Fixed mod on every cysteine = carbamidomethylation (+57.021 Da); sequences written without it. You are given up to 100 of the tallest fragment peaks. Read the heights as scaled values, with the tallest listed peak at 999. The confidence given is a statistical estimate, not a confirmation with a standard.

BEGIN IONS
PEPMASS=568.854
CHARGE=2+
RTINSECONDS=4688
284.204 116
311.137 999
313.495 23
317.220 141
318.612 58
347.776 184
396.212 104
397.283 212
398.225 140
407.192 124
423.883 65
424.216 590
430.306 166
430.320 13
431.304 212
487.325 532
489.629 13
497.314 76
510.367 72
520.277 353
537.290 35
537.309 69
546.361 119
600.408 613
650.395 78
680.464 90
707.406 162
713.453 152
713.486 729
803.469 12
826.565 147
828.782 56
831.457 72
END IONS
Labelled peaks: y3 317.220 | y4 430.306 | y5 487.325 | y6 600.408 | y7 713.486 | y8 826.565 | b3 311.137 | b4 424.216 | b5 537.309 | b6 650.395 | b7 707.406 | b4-NH3 407.192 | b5-NH3 520.277 | b8-NH3 803.469 | int LLLG 397.283
Best match: [-17.0265]-QAQLLLGIIGK
Confidence: 99%
Other contenders: none in contention
Explained intensity: 75% | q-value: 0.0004 | Protein: Mitochondrial NADH:ubiquinone oxidoreductase 23 kDa subunit (CHLRE_14g617826v5, Q6QAY4) | Residues whose order the peaks leave open: Q1-Q3, I9-K11

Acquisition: Material from Chlamydomonas reinhardtii was analysed. The study asks how mitochondrial complex I, including the ferredoxin bridge and carbonic anhydrase domain, is assembled in Chlamydomonas reinhardtii, focusing on the assembly factor NDUFAF3. Mitochondria from a strain with C-terminally 3xFLAG-tagged NDUFAF3 were used for anti-FLAG immunoprecipitations, compared with wild-type mitochondria. Protein G immunoprecipitations with or without TYKY antibodies were also run, and interacting proteins were identified by mass spectrometry. Experimental condition: material: purified mitochondria; extract: immunoprecipitation eluate. Enzymatic digestion was performed using trypsin. The spectra were recorded on Q Exactive.